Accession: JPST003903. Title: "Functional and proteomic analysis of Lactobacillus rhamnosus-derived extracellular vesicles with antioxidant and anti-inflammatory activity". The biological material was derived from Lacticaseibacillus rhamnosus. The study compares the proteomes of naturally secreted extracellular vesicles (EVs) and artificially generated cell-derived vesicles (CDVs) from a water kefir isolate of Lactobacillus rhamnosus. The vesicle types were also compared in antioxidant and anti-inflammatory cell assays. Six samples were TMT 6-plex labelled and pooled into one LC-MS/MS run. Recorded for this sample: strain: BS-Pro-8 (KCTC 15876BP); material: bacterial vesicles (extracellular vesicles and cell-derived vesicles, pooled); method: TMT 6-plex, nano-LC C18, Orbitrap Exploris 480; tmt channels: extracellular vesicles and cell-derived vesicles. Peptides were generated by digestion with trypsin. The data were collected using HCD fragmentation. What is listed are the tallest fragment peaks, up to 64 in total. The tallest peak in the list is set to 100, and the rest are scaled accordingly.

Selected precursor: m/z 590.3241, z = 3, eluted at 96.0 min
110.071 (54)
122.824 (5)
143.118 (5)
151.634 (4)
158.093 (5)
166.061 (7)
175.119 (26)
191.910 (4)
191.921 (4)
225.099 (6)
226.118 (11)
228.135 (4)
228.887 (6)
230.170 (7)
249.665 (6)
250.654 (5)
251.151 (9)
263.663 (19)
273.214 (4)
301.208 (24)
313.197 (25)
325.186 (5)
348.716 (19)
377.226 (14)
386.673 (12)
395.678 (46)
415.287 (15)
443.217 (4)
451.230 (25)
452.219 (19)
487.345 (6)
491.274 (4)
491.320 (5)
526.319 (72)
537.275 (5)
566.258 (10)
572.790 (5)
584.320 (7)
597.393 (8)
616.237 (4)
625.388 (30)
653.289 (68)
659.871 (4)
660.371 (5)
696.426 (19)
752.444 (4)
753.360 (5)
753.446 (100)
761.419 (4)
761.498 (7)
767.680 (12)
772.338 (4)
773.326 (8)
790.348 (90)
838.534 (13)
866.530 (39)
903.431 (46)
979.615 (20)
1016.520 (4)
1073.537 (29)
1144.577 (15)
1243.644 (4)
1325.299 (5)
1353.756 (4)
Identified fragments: y(1) (175.119) | y(3) (451.230) | y(3)^2+ (226.118) | y(4) (566.258) | y(5) (653.289) | y(6) (790.348) | y(6)^2+ (395.678) | y(7) (903.431) | y(7)^2+ (452.219) | y(8) (1016.520) | y(9) (1073.537) | y(9)^2+ (537.275) | y(10) (1144.577) | y(10)^2+ (572.790) | y(11) (1243.644) | b(1) (301.208) | b(3) (526.319) | b(4) (625.388) | b(5) (696.426) | b(6) (753.446) | b(7) (866.530) | b(8) (979.615) | b(11)^2+ (659.871) | y(1)-NH3 (158.093) | y(6)-H2O (772.338) | y(6)-NH3 (773.326) | y(6)-H2O^2+ (386.673) | y(7)-H2O^2+ (443.217) | a(1) (273.214) | a(4) (597.393) | a(7) (838.534) | prec-H2O^3+ (584.320) | HS internal (225.099) | QV internal (228.135) | IH internal (251.151) | PQV internal (325.186) | imm H (110.071) | tag ion (230.170) | b(11)^2+ isotope (660.371)
Peptide: [TMT6plex]-APQVAGIIHSDFER
Match confidence: near certain
Elemental formula: C76[13C]4H126N21[15N]O23; Monoisotopic mass: 1767.9471 Da; Error: +1.9 ppm; Share of listed intensity explained: 81%; Cleavages seen: 11 of 13; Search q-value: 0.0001; From protein: Ribosome-binding ATPase YchF (ychF, A0A0D6U9B0); Location: 306-319; Residues the ladder does not order: P2-Q3, F12-E13